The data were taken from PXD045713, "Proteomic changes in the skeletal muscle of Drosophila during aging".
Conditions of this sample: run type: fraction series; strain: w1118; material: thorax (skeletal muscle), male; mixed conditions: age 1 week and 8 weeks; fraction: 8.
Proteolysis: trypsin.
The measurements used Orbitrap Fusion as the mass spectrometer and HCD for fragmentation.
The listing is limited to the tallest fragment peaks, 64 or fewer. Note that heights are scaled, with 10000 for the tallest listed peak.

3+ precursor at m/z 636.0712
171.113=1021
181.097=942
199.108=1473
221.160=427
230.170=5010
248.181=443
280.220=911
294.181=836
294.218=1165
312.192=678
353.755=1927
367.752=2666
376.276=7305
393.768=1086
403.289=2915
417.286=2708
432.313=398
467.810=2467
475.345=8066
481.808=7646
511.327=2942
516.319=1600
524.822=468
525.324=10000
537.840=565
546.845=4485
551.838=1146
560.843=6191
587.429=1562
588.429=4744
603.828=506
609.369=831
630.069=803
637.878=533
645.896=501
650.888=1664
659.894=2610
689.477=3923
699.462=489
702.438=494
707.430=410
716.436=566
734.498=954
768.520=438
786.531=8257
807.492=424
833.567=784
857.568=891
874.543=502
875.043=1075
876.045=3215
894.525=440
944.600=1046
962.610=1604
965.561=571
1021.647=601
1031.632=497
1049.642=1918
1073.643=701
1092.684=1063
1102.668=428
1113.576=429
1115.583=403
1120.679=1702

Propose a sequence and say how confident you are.
[TMT6plex]-K[TMT6plex]FVESAPTIVK[TMT6plex] (prob. 99%)

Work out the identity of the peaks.
376.276 = y1+; 475.345 = y2+; 588.429 = y3+; 689.477 = y4+; 786.531 = y5+; 393.768 = y5++; 857.568 = y6+; 944.600 = y7+; 1073.643 = y8+; 587.429 = b1+; 294.218 = b1++; 734.498 = b2+; 367.752 = b2++; 833.567 = b3+; 417.286 = b3++; 962.610 = b4+; 481.808 = b4++; 1049.642 = b5+; 525.324 = b5++; 1120.679 = b6+; 560.843 = b6++; 609.369 = b7++; 659.894 = b8++; 716.436 = b9++; 768.520 = y5-H2O+; 1031.632 = b5-H2O+; 516.319 = b5-H2O++; 1102.668 = b6-H2O+; 551.838 = b6-H2O++; 650.888 = b8-H2O++; 707.430 = b9-H2O++; 1021.647 = a5+; 1092.684 = a6+; 630.069 = precursor-H2O+++; 171.113 = int(PT-CO); 181.097 = int(PT-H2O); 199.108 = int(PT); 294.181 = int(PTI-H2O); 312.192 = int(PTI); 230.170 = intact tag

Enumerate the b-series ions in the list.
b1, b2, b3, b4, b5, b6, b7, b8 and b9.

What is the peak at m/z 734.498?
m/z 734.498 is labelled b2+, which refers to the first 2 residues (KF), charge 1+.

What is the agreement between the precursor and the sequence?
Theory gives m/z 636.0709; the error is then +0.5 ppm.

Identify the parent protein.
GM03767p (mRpL12, Q9VSR5), residues 147 to 157.